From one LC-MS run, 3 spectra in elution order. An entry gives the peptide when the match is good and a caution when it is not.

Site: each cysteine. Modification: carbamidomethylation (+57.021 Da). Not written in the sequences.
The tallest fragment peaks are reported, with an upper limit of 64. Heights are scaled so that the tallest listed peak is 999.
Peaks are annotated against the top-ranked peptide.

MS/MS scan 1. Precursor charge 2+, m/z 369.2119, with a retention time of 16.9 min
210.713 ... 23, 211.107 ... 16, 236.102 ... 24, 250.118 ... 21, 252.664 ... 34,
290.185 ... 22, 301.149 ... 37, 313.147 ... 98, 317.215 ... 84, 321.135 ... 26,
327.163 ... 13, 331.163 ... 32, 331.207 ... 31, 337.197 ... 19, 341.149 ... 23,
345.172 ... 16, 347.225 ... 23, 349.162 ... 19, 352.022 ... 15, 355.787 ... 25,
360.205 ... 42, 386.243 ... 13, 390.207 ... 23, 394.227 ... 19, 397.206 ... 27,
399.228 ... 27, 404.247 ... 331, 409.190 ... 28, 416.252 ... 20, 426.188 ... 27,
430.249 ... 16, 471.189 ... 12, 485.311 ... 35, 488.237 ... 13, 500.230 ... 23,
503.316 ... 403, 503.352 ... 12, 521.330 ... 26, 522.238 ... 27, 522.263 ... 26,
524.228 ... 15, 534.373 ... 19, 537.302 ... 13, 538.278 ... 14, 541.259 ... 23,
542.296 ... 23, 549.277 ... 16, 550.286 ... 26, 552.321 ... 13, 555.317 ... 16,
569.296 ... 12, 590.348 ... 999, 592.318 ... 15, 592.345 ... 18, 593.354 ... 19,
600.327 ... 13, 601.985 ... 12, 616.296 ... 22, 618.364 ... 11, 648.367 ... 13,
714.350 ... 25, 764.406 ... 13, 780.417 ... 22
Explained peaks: 317.215 [y3] | 404.247 [y4] | 503.316 [y5] | 590.348 [y6] | 386.243 [y4-H2O] | 485.311 [y5-H2O] | 360.205 [prec-H2O²⁺] | 331.163 [internal SVSG]
Ranking:
  FSVSGLK [0.65]

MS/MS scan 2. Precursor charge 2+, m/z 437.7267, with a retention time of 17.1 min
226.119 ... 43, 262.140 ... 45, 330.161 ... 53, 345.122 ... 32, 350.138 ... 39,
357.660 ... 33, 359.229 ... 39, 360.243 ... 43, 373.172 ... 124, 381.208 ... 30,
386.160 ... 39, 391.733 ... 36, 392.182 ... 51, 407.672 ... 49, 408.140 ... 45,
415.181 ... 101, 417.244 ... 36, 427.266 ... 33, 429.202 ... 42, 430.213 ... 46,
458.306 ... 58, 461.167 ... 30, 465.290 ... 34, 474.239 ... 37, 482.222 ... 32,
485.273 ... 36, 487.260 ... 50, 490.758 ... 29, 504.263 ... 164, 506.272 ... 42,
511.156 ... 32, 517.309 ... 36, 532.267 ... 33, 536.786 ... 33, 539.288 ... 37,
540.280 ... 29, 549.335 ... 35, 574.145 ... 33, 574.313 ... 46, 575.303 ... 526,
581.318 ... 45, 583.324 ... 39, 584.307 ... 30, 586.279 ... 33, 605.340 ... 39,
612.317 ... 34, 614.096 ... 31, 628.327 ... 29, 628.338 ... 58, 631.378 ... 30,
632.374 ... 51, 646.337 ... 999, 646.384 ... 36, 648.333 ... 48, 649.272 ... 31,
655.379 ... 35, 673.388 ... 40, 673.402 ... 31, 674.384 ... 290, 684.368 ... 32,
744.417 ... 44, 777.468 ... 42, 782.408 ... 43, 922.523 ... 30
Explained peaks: 262.140 [y2] | 504.263 [y4] | 575.303 [y5] | 646.337 [y6] | 373.172 [y3-H2O] | 628.327 [y6-H2O]
Ranking:
  DLAALEDK [0.70]

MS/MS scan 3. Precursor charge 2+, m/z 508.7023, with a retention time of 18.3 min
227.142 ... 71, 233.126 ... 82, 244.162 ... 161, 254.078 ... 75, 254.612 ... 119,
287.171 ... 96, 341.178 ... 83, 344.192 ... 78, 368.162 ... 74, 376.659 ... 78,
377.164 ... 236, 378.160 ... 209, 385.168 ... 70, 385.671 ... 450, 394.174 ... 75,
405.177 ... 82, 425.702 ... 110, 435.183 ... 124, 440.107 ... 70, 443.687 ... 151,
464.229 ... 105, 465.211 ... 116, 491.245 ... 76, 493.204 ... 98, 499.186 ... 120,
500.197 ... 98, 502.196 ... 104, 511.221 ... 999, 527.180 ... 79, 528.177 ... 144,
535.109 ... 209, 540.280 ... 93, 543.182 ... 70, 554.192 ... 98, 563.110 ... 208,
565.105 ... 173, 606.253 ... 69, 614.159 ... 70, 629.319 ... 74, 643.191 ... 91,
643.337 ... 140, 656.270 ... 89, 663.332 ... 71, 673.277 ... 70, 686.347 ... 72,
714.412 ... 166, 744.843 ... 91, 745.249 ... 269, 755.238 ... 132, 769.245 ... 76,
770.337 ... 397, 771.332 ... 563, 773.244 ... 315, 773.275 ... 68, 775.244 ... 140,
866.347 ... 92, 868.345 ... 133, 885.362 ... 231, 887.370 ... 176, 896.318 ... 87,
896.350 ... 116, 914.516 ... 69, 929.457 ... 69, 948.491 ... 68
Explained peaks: no assignments
Ranking: no reliable match

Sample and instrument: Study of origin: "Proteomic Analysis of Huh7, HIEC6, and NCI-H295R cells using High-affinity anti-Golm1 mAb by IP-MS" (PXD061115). Sampled organism(s): Homo sapiens. Conditions of this sample: strain: HIEC-6; treatment: anti-Golm1 (GP73) antibody pull-down; extract: immunoprecipitation. Enzyme used for proteolysis: trypsin. What were the spectra measured on? Bruker Daltonics timsTOF series.